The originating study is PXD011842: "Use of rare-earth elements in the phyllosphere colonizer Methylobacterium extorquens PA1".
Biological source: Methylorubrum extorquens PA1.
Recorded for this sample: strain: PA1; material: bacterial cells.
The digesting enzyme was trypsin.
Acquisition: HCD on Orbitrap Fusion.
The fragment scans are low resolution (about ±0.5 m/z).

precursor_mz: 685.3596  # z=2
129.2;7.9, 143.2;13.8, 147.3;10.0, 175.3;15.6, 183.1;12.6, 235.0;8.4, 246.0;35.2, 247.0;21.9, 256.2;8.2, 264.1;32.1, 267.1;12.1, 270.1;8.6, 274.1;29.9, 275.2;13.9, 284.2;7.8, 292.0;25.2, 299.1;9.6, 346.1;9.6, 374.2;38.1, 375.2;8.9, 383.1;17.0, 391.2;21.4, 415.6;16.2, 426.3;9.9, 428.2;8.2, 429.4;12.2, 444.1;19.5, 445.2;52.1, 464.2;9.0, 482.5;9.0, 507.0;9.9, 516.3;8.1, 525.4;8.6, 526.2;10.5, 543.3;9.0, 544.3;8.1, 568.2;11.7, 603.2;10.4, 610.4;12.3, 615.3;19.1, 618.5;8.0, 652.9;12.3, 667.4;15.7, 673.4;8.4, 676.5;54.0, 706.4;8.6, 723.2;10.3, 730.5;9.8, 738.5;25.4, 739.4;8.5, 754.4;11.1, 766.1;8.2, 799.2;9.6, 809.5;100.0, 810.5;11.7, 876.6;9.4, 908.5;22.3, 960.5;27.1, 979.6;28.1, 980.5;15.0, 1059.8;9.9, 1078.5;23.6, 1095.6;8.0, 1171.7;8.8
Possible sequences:
1) QYVAVAAGGASFTK (very strong, 99%)
Calculated mass: 1368.7038 Da
Explained intensity: 54%
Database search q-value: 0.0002
Neutral mass: 1368.705 Da
Order taken from the database: Q1-Y2, G9-A10, S11-T13
Ion assignments:
| m/z | ion |
|---|---|
| 129.2 | y1-H2O |
| 147.3 | y1 |
| 264.1 | a2 |
| 274.1 | b2-H2O |
| 292.0 | b2 |
| 374.2 | b3-NH3 |
| 375.2 | b3-NH3 isotope |
| 391.2 | b3 |
| 445.2 | b4-NH3 |
| 482.5 | y4 |
| 543.3 | b5-H2O |
| 610.4 | y6 |
| 615.3 | b6-NH3 |
| 667.4 | y7 |
| 676.5 | p-H2O^2+ |
| 738.5 | y8 |
| 739.4 | y8 isotope |
| 809.5 | y9 |
| 810.5 | y9 isotope |
| 908.5 | y10 |
| 979.6 | y11 |
| 980.5 | y11 isotope |
| 1078.5 | y12 |